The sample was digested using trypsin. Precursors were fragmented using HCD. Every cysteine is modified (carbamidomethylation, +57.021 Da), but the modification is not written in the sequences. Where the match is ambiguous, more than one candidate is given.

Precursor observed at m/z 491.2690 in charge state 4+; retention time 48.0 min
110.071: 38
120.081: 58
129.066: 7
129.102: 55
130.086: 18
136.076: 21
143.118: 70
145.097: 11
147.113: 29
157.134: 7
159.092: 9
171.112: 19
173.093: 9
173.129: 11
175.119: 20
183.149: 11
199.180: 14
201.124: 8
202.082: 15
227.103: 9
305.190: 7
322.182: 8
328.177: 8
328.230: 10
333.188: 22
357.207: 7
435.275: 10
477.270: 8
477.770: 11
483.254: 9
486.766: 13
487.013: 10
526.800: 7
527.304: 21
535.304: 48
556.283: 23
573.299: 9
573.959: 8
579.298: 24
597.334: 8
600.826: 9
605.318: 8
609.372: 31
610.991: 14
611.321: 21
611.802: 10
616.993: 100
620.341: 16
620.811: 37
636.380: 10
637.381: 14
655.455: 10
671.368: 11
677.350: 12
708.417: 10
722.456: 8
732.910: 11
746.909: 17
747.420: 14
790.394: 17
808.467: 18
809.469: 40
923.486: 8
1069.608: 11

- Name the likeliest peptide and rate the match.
  LLRPELEELRNEHSAR
Estimated confidence: secure
Lower-ranked matches: nothing close

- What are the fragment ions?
    110.07 imm H
  175.12 y1
  199.18 a2
  305.19 b5²⁺
  328.18 y8³⁺
  333.19 y3
  483.25 y8-NH3²⁺
  486.77 prec-H2O⁴⁺
  487.01 prec-NH3⁴⁺
  556.28 y9²⁺
  579.30 y14³⁺
  609.37 b5
  611.80 y10-H2O²⁺
  616.99 y15³⁺
  620.81 y10²⁺
  677.35 y11²⁺
  722.46 b6
  746.91 b12²⁺
  790.39 y13²⁺

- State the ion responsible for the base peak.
  That's y15³⁺ at m/z 616.993, in other words the last 15 residues (LRPELEELRNEHSAR), charge 3+.

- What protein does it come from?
  NADH-cytochrome b5 reductase 3 (Cyb5r3, Q9DCN2, Mus musculus), residues 217 to 232.

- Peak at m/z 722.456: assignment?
  Peak at m/z 722.456, assigned b6: the first 6 residues (LLRPEL), charge 1+.

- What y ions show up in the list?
  y1, y3, y8, y9, y10, y11, y13, y14 and y15.